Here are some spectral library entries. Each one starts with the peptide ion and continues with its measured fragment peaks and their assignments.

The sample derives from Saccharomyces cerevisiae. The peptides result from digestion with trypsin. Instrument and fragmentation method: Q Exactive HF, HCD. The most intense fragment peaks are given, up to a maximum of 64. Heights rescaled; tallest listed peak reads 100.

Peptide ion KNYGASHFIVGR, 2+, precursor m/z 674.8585
BEGIN PEAKS
129.102/100
1106.574/68 "y10"
943.510/65 "y9"
1220.616/47 "y11"
136.076/44 "imm(Y)"
220.614/41
815.453/29 "y7"
621.305/27 "b6"
591.363/25 "y5"
232.140/24 "y2"
226.119/24 "b2-NH3"
728.422/23 "y6"
175.119/21 "y1"
444.293/19 "y4"
331.207/17 "y3"
666.351/17 "precursor-NH3++"
250.119/16 "int NY-CO"
886.495/16 "y8"
110.072/16 "imm(H)"
1231.591/15
300.153/15
209.092/13
553.790/13 "y10++"
486.218/13
311.156/12 "b6++"
208.108/12
101.108/12 "a1"
367.105/12
243.144/12 "b2"
278.114/11 "int NY"
147.113/11
534.271/10 "b5"
758.409/9
492.220/9
610.808/9 "y11++"
764.308/9
763.307/9
1203.586/9 "y11-NH3"
500.217/8
520.750/8
520.241/8
543.274/8
521.162/8
388.198/8 "b3-H2O"
389.186/8 "b3-NH3"
512.650/8
276.157/8
887.481/8
158.093/8 "y1-NH3"
1045.562/8
379.711/7
590.325/7
130.087/7
592.353/7
382.158/7
185.092/7
173.128/7
141.103/7
120.081/6 "imm(F)"
883.392/6
220.568/6
776.366/6
258.144/6
462.233/6
END PEAKS
Confidence in the match: near certain, 99%